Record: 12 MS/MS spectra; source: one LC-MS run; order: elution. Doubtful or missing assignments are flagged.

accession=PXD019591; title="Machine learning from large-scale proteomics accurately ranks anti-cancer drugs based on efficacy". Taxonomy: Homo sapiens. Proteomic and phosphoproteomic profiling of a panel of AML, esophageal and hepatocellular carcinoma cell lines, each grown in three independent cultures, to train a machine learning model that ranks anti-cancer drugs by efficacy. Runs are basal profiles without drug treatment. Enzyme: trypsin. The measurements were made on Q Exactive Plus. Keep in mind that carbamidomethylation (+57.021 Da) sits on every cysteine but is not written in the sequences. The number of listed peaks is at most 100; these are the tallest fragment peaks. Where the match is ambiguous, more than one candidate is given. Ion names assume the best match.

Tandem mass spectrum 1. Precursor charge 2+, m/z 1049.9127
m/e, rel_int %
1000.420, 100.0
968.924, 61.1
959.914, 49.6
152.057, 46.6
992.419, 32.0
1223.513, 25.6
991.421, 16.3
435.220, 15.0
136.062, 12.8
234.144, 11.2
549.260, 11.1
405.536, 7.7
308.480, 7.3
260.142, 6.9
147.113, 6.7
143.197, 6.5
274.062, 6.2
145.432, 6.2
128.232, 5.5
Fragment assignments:
y10 992.419
y13 1223.513
y4 435.220
y2 234.144
y5 549.260
b2 260.142
y1 147.113
First choice: KMSGGS(ph)TM(ox)SSGGGNTNNSNSK, probability 30%; or KMS(ph)GGSTM(ox)SSGGGNTNNSNSK, probability 30%; or KM(ox)S(ph)GGSTMSSGGGNTNNSNSK, probability 10%; or KMSGGST(ph)M(ox)SSGGGNTNNSNSK, probability 10%
These differ only in where the modification sits.
From protein: LIM domain-binding protein 1 (LDB1, Q86U70)

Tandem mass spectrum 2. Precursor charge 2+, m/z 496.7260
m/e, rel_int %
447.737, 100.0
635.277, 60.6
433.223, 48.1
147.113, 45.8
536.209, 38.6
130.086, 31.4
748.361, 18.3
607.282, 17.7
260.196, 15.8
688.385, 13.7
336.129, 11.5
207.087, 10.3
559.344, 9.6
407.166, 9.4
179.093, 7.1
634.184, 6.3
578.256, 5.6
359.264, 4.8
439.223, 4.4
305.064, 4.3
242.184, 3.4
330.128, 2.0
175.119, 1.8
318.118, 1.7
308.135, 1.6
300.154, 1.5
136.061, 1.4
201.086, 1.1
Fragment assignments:
p-H3PO4++ 447.737
b6-H3PO4 635.277
y1 147.113
b5-H3PO4 536.209
y1-NH3 130.086
b7-H3PO4 748.361
y2 260.196
y6 688.385
b3-H3PO4 336.129
b2-H3PO4 207.087
y5 559.344
b4-H3PO4 407.166
b5 634.184
y3 359.264
b2 305.064
y2-H2O 242.184
int EAE 330.128
int AEV 300.154
int EA 201.086
First choice: S(ph)HEAEVLK, probability 99%
From protein: Stathmin (STMN1, P16949)

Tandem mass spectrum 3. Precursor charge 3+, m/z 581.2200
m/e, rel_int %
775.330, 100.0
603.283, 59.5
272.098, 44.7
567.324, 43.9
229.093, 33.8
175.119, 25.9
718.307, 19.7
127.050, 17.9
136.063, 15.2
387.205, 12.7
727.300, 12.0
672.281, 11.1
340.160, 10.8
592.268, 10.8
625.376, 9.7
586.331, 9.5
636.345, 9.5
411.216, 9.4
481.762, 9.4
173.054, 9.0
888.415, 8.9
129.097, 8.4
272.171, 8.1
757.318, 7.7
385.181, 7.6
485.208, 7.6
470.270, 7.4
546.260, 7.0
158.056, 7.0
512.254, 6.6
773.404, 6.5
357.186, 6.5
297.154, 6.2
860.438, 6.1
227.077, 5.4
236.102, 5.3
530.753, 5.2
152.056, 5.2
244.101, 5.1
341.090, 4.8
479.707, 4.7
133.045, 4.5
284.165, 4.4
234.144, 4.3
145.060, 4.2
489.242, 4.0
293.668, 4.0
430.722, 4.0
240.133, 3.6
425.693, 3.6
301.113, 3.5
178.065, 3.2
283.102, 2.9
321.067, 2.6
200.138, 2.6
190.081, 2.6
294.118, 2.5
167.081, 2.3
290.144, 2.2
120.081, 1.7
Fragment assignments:
y5 567.324
y1 175.119
y7-H3PO4++ 387.205
y11-H3PO4++ 672.281
y10-H3PO4++ 592.268
y6-H3PO4 636.345
b2 173.054
y2 272.171
y4 470.270
y9-H3PO4++ 512.254
y7-H3PO4 773.404
y8-H3PO4 860.438
y8++ 479.707
y5++ 284.165
a2 145.060
y8-H3PO4++ 430.722
b3 301.113
b3-H2O 283.102
First choice: GDQCCYSHS(ph)PPTPR, probability 99%
From protein: tRNA (guanine(26)-N(2))-dimethyltransferase (TRMT1, Q9NXH9)

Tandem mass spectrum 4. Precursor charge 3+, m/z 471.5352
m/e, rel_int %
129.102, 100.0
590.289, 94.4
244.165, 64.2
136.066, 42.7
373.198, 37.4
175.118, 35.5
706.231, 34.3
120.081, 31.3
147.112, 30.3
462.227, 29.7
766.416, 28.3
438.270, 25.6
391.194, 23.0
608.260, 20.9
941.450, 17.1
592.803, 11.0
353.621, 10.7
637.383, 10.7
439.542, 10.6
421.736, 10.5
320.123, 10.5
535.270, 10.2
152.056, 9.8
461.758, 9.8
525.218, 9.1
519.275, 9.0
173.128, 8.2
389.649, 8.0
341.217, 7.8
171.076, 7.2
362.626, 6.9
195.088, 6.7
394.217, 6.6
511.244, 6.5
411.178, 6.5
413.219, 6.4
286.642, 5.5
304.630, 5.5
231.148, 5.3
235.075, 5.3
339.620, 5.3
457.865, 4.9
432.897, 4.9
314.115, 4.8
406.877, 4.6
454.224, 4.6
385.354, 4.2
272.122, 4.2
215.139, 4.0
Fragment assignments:
y5 590.289
y1 175.118
b6-H2O 706.231
imm(F) 120.081
y4 462.227
y3 391.194
b6-H2O++ 353.621
b5-H3PO4 525.218
b6++ 362.626
b2 195.088
b4-H3PO4 411.178
y5-H2O++ 286.642
First choice: HGS(ph)FNTVQASER, probability 90%; or HGSFNT(ph)VQASER, probability 5%
These differ only in where the modification sits.
From protein: Transcription factor E2F7 (E2F7, Q96AV8)

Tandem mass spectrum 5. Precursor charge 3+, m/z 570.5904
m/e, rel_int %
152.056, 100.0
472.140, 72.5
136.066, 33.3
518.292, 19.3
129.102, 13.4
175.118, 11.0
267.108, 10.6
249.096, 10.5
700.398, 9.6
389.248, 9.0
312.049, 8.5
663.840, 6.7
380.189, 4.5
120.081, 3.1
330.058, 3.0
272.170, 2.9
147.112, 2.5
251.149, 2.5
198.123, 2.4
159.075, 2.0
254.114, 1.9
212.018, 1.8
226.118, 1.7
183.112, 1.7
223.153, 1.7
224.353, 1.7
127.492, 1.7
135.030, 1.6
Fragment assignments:
y4 518.292
y1 175.118
b2 267.108
b2-H2O 249.096
y6-H3PO4 700.398
y3 389.248
b3 380.189
First choice: EHISAENMS(ph)LETLR, probability 85%
From protein: DNA repair protein XRCC4 (XRCC4, Q13426)

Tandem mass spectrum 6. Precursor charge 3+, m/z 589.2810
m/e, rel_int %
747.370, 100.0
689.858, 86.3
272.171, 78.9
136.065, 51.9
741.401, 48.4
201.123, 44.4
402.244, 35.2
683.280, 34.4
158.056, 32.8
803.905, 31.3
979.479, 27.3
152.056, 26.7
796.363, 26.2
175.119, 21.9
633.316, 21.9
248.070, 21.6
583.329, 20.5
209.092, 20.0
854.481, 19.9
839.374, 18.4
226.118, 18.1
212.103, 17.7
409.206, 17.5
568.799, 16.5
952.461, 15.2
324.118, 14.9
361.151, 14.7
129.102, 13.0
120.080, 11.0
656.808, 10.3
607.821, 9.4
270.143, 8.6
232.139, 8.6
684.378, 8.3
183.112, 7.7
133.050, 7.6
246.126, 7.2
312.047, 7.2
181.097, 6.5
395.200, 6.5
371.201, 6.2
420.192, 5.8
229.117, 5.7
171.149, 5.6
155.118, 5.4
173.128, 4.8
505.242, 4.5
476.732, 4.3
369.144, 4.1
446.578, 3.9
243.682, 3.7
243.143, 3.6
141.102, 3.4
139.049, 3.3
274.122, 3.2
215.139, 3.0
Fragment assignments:
b15-H3PO4++ 747.370
y2 272.171
y8-H3PO4 741.401
int IS 201.123
b6-H2O 683.280
b15++ 796.363
y1 175.119
int SC 248.070
y6-H3PO4 583.329
b2-NH3 209.092
y9-H3PO4 854.481
y8 839.374
b2 226.118
y9 952.461
b3-NH3 324.118
int ISC 361.151
y12++ 656.808
y12-H3PO4++ 607.821
y7-H3PO4 684.378
int IS-H2O 183.112
int CI-CO 246.126
y8-H3PO4++ 371.201
y8++ 420.192
int DI 229.117
int IS-CO 173.128
y9++ 476.732
int GGK 243.143
int CI 274.122
First choice: QPDISCILGTGGKS(ph)PR, probability 99%
From protein: Nuclear pore complex protein Nup107 (NUP107, P57740)

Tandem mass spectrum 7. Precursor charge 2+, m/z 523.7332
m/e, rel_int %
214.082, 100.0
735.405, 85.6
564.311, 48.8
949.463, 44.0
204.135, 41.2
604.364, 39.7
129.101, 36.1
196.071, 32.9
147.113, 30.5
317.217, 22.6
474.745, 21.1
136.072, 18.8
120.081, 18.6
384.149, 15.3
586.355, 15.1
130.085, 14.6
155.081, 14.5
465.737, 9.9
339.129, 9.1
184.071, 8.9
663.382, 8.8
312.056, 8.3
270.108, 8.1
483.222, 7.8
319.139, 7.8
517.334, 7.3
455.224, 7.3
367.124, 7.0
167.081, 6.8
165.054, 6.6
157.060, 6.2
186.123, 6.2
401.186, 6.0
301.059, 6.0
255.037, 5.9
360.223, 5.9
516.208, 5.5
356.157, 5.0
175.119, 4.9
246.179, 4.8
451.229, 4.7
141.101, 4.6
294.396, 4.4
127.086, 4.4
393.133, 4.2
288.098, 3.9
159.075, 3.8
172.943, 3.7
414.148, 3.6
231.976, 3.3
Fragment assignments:
b3-H3PO4 214.082
y7 735.405
y2 204.135
y6 604.364
y1-H2O 129.101
y1 147.113
y3 317.217
p-H3PO4++ 474.745
y6-H2O 586.355
y1-NH3 130.085
b3 312.056
y5 517.334
b2-H3PO4 157.060
y2-H2O 186.123
b2 255.037
First choice: SS(ph)GMSSLLGK, probability 65%; or S(ph)SGMSSLLGK, probability 35%
These differ only in where the modification sits.
From protein: Craniofacial development protein 1 (CFDP1, Q9UEE9)

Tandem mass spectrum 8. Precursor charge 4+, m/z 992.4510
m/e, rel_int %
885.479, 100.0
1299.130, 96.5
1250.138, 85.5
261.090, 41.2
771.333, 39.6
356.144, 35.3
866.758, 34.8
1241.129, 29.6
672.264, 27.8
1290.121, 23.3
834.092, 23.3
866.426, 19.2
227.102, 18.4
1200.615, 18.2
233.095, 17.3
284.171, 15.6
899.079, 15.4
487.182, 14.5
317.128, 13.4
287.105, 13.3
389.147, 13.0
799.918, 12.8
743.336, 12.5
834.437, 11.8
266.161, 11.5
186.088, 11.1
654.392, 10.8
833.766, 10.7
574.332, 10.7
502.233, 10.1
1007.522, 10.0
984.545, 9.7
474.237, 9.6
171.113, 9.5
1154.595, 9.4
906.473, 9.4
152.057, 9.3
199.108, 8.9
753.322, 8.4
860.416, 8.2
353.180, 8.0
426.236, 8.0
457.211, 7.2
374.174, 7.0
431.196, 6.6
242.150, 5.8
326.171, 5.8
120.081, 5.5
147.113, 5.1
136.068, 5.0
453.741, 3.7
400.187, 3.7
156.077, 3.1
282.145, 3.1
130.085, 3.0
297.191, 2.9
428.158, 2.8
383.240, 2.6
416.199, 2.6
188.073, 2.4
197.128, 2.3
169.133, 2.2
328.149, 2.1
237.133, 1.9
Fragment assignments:
y23-H3PO4++ 1299.130
b2 261.090
int PEE 356.144
int PEEMGQ 672.264
a2 233.095
y2 284.171
y23+++ 899.079
int PEEM 487.182
int MGQ 317.128
y14++ 799.918
y15-H3PO4++ 834.437
y2-H2O 266.161
y6 654.392
b5 502.233
y9 1007.522
a5 474.237
y10 1154.595
y8 906.473
b3 374.174
b4 431.196
int LGA 242.150
int PLD 326.171
imm(F) 120.081
y1 147.113
y8++ 453.741
y1-NH3 130.085
y3 383.240
int MGQV 416.199
First choice: MELGAPEEMGQVPPLDS(ph)RPSS(ph)PALYFTHDASLVHK, probability 45%; or MELGAPEEMGQVPPLDSRPS(ph)S(ph)PALYFTHDASLVHK, probability 40%
These differ only in where the modification sits.
From protein: TSC22 domain family protein 4 (TSC22D4, Q9Y3Q8)

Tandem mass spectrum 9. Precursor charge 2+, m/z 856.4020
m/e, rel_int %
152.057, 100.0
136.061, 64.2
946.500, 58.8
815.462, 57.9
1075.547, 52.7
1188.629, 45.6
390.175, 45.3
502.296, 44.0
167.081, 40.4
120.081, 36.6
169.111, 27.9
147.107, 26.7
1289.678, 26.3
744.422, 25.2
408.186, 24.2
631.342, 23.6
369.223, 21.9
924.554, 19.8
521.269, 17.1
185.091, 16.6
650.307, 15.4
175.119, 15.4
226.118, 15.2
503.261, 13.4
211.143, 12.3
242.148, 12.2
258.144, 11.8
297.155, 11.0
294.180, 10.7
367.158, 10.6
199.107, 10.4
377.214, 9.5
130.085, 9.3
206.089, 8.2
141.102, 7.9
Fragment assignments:
y8 946.500
y7 815.462
y9 1075.547
y10 1188.629
y4 502.296
y11 1289.678
y6 744.422
y5 631.342
y2-NH3 258.144
y1-NH3 130.085
First choice: SS(ph)PATLEMAIENLQK, probability 70%; or S(ph)SPATLEMAIENLQK, probability 30%
These differ only in where the modification sits.
From protein: DNA-binding protein RFX2 (RFX2, P48378)

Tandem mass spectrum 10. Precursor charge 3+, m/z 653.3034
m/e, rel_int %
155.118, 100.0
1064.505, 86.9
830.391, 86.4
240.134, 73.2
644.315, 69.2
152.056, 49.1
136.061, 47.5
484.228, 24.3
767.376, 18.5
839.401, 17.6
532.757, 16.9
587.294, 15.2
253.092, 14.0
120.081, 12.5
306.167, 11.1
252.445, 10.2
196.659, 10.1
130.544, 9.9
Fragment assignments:
y8 1064.505
y6 830.391
b3-H3PO4 240.134
y5 644.315
y7++ 484.228
y12++ 767.376
y14++ 839.401
y8++ 532.757
y4 587.294
a2 253.092
First choice: S(ph)IGSLLENPHWGPWER, probability 98%
From protein: Transcription factor 20 (TCF20, Q9UGU0)

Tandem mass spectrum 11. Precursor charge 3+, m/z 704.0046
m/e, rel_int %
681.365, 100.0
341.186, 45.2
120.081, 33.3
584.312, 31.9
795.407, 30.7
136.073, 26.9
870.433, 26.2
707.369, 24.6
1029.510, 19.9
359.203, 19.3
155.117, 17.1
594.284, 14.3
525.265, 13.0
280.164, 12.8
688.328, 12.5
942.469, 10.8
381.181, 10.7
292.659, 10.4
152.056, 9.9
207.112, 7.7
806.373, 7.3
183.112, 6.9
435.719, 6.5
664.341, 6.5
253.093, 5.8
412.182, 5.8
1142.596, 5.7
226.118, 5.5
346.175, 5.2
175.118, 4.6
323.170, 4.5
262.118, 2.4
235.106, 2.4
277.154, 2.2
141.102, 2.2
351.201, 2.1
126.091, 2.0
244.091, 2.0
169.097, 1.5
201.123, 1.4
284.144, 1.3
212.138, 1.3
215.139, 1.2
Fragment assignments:
y6 681.365
y6++ 341.186
imm(F) 120.081
y5 584.312
y7 795.407
imm(Y) 136.073
b9-H3PO4 870.433
b8-H3PO4 707.369
y9 1029.510
y3 359.203
b7-H3PO4 594.284
int PAGDAL 525.265
b3-H3PO4 280.164
y8 942.469
y5++ 292.659
int SF-CO 207.112
b2-H3PO4 183.112
y6-NH3 664.341
a2 253.093
int PAGDA 412.182
y10 1142.596
int PQ 226.118
y1 175.118
int PPQ 323.170
int FN 262.118
int SF 235.106
int LY 277.154
int PA-CO 141.102
b4-H3PO4 351.201
int AGD 244.091
int PA 169.097
int LS 201.123
y5-NH3++ 284.144
First choice: S(ph)LPAGDALYLSFNPPQPSR, probability 99%
From protein: Rho guanine nucleotide exchange factor 2 (ARHGEF2, Q92974)

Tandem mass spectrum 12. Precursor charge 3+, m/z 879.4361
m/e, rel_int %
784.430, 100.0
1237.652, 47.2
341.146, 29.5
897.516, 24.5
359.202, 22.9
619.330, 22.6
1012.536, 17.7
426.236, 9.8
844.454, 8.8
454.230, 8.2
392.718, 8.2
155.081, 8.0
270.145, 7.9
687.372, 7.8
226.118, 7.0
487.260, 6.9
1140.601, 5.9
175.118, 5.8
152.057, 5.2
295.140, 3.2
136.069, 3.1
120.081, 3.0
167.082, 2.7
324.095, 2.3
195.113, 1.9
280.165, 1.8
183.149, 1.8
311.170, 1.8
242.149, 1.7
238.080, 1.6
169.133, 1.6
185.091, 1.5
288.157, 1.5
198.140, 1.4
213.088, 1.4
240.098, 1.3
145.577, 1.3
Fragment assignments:
y7 784.430
y12 1237.652
int PGAD 341.146
y8 897.516
y3 359.202
y12++ 619.330
y9 1012.536
int PSLQ 426.236
b9-H3PO4 844.454
int PGADL 454.230
y7++ 392.718
int PG 155.081
b3-H2O 270.145
y6 687.372
int QP 226.118
y4 487.260
y11 1140.601
y1 175.118
imm(F) 120.081
int PS-H2O 167.082
int S(ph)VG 324.095
int LQ 242.149
int PS 185.091
b3 288.157
First choice: STVFLS(ph)VGAIEGSAPGADLPSLQPSR, probability 65%; or S(ph)TVFLSVGAIEGSAPGADLPSLQPSR, probability 10%; or STVFLSVGAIEGS(ph)APGADLPSLQPSR, probability 10%
These differ only in where the modification sits.
From protein: SH3 and multiple ankyrin repeat domains protein 3 (SHANK3, Q9BYB0)